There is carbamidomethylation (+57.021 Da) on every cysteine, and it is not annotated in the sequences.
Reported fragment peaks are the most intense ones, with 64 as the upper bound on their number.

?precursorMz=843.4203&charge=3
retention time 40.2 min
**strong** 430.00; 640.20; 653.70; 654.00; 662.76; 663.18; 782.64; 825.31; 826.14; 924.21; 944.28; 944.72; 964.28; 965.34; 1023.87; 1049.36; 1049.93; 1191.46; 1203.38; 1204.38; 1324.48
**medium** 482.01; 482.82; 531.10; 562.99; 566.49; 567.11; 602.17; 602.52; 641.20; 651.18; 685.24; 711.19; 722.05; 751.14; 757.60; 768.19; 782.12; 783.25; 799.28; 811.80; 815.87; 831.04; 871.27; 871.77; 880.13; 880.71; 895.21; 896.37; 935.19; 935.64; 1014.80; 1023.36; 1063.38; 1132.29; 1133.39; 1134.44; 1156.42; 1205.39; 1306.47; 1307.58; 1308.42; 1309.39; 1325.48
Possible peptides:
1. PAGQQPAGEQPAAPATDTAQPLPDAK via the M+1 peak (confidence 90%)
Calculated monoisotopic mass: 2526.2350 Da
Explained intensity: 53%
Cleavages seen: 10 of 25
Measured neutral mass: 2527.239 Da (M+1 peak)
Order not shown by the fragments: P1-Q5, P6-Q10, P11-A12, T16-A19, P21-L22, P23-A25
Assigned peaks:
  430.00 y4+
  640.20 y6+
  768.19 y7+
  1156.42 y11+
  1324.48 y13+
  662.76 y13++
  782.12 y16++
  1023.87 y21++
  482.01 b5+
  964.28 b10+
  1132.29 b12+
  1203.38 b13+
  602.17 b13++
  651.18 b14++
  880.71 b19++
  944.28 b20++
  1049.93 b22++
  1191.46 b25++
  871.27 b19-H2O++
  641.20 y6+ iso1
  965.34 b10+ iso1
  1204.38 b13+ iso1
  1325.48 y13+ iso1

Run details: This sample is of Rhizobium cf. leguminosarum origin. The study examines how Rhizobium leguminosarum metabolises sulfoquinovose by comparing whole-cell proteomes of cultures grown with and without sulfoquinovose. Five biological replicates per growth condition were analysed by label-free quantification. Conditions of this sample: material: whole cell lysate; treatment: sulfoquinovose. The proteins had been digested by trypsin. Precursors were fragmented using CID; instrument: LTQ Orbitrap Elite. MS2 resolution: low (0.5 m/z tolerance).